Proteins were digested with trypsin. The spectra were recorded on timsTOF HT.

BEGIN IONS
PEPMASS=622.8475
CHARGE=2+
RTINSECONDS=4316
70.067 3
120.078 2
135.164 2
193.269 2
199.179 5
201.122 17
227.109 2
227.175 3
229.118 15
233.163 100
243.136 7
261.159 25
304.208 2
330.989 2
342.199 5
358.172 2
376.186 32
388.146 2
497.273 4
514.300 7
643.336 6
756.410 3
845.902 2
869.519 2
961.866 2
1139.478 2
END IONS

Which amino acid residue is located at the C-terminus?
Arginine, symbol R.

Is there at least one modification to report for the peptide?
No modifications to list.

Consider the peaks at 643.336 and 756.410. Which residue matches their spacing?
The separation is 113.074, consistent with leucine or isoleucine (L/I) at residue mass 113.084.

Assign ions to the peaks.
| m/z | ion |
|---|---|
| 514.300 | y4+ |
| 643.336 | y5+ +E |
| 756.410 | y6+ +L |
| 869.519 | y7+ +L |
| 261.159 | b2+ +FL |
| 376.186 | b3+ +D |
| 497.273 | y4-NH3+ |
| 358.172 | b3-H2O+ |
| 233.163 | a2+ |
| 199.179 | int LL-CO |
| 201.122 | int LD-CO |
| 227.175 | int LL |
| 229.118 | int LD |
| 342.199 | int LDL |
| 70.067 | imm. P |

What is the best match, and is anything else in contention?
FLDLLEPLER
ID confidence: 99%

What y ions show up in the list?
y4, y5, y6 and y7.